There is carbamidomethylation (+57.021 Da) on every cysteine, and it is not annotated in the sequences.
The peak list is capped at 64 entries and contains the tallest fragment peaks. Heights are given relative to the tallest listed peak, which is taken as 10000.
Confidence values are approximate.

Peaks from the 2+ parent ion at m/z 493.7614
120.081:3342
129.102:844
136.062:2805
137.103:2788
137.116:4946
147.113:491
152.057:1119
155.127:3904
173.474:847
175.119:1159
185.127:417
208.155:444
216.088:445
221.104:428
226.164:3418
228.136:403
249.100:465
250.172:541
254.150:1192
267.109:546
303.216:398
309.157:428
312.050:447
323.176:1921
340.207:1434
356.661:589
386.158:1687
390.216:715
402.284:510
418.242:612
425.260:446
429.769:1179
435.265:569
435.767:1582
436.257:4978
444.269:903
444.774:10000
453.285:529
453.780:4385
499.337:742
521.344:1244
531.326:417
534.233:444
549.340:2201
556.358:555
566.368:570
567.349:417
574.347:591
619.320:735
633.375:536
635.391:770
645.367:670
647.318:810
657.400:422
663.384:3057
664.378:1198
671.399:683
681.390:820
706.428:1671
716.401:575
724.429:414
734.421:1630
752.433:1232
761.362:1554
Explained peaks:
y1	155.13
y2	226.16
y3	340.21
y4	453.29
y5	566.37
b2	254.15
b4	534.23
b5	647.32
b6	761.36
y1-H2O	137.12
y2-H2O	208.16
y6-H3PO4	635.39
b3-H3PO4	323.18
b4-H3PO4	436.26
b5-H3PO4	549.34
b6-H3PO4	663.38
b7-H3PO4	734.42
a5	619.32
precursor-H3PO4(2+)	444.77
int. LN	228.14
b6-H3PO4 isotope	664.38
Best candidate: R(+10)SS(ph)LLNAK(+8) (0.80); else R(+10)S(ph)SLLNAK(+8) (0.10); else R(+10)SS(ph)ILNAK(+8) (0.05)
Observed mass: 985.508 Da

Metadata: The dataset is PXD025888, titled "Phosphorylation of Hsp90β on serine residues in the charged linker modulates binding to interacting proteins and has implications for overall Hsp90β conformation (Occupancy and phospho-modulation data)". The sample analysed here came from Homo sapiens. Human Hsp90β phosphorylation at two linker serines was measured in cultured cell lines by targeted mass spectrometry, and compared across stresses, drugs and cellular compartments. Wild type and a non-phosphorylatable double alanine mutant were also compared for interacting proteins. Measured on Orbitrap Fusion.